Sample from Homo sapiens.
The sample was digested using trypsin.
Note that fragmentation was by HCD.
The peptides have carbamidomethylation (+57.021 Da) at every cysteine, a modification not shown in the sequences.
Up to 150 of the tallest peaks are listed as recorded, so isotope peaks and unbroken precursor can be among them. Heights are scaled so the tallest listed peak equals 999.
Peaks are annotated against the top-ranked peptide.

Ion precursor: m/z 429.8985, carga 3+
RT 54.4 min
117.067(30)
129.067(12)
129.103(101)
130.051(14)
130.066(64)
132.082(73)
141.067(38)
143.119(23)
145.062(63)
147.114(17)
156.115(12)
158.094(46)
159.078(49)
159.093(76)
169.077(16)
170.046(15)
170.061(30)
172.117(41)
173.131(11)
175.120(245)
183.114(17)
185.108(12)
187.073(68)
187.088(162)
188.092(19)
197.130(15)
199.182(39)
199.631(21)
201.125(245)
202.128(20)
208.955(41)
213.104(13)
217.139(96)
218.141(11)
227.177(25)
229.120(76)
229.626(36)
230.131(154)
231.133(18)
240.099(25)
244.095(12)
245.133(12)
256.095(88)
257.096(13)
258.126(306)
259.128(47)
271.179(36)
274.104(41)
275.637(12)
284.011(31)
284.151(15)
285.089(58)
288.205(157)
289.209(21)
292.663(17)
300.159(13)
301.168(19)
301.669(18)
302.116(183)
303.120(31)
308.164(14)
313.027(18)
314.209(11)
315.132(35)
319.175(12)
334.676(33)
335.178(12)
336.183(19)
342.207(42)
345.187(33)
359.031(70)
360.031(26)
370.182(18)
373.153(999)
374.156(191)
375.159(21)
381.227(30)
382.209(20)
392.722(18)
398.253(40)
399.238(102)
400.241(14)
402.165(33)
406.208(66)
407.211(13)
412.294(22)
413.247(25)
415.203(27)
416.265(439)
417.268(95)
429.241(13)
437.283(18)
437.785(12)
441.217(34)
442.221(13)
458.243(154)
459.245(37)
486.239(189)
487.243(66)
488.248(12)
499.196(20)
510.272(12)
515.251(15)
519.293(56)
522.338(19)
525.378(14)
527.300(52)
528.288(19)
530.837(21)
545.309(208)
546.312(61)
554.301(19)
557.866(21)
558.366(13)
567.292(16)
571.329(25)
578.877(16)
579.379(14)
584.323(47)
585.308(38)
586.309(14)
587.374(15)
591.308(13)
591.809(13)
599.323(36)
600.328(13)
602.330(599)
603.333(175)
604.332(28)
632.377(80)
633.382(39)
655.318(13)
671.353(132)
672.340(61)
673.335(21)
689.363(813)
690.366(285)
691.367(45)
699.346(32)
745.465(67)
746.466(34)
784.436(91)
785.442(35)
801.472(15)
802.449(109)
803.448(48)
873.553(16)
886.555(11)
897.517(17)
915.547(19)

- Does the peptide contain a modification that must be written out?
  Nope.

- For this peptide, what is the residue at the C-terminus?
  R (arginine).

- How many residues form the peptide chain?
  It has 11 residues.

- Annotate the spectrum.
  y1 +R = 175.120; y2 +L = 288.205; y3 +Q = 416.265; y4 +E = 545.309; y5 +G = 602.330; y6 +S = 689.363; y6(2+) = 345.187; y7 +L = 802.449; b2 +AW = 258.126; b3 +D = 373.153; b4 +I = 486.239; b5 +L = 599.323; y1-17 = 158.094; y2-17 = 271.179; y3-18 = 398.253; y3-17 = 399.238; y4-18 = 527.300; y5-18 = 584.323; y5-17 = 585.308; y5-18(2+) = 292.663; y6-18 = 671.353; y6-17 = 672.340; y6-18(2+) = 336.183; y7-18 = 784.436; y7-18(2+) = 392.722; y8-18 = 897.517; a2 = 230.131; a4 = 458.243; a5 = 571.329; int. SG-28 = 117.067; int. SG = 145.062; int. GE-28 = 159.078; int. LS-28 = 173.131; int. LS-18 = 183.114; int. GE = 187.073; int. IL-28 = 199.182; int. LS = 201.125; int. IL = 227.177; int. DI = 229.120; int. SGE-18 = 256.095; int. SGE = 274.104; int. WD = 302.116; int. ILS = 314.209; int. GEQ = 315.132; int. DIL = 342.207; int. SGEQ = 402.165; int. WDI = 415.203; int. DILS = 429.241; int. WDIL = 528.288; imm. W = 159.093; int. LS 13C = 202.128; a2 13C = 231.133; int. SGE-18 13C = 257.096; b2 13C = 259.128; y2 13C = 289.209; int. WD 13C = 303.120; b3 13C = 374.156; b3 13C2 = 375.159; y3-17 13C = 400.241; y3 13C = 417.268; a4 13C = 459.245; b4 13C = 487.243; b4 13C2 = 488.248; y4 13C = 546.312; y5-17 13C = 586.309; b5 13C = 600.328; y5 13C = 603.333; y5 13C2 = 604.332; y6 13C = 690.366; y6 13C2 = 691.367; y7-18 13C = 785.442; y7 13C = 803.448

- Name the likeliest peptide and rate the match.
  AWDILSGEQLR
Confidence in the match: high, 99%

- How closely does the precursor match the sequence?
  +9.1 ppm, based on a calculated m/z of 429.8946.

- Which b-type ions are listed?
  b2, b3, b4 and b5.

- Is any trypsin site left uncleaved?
  None present.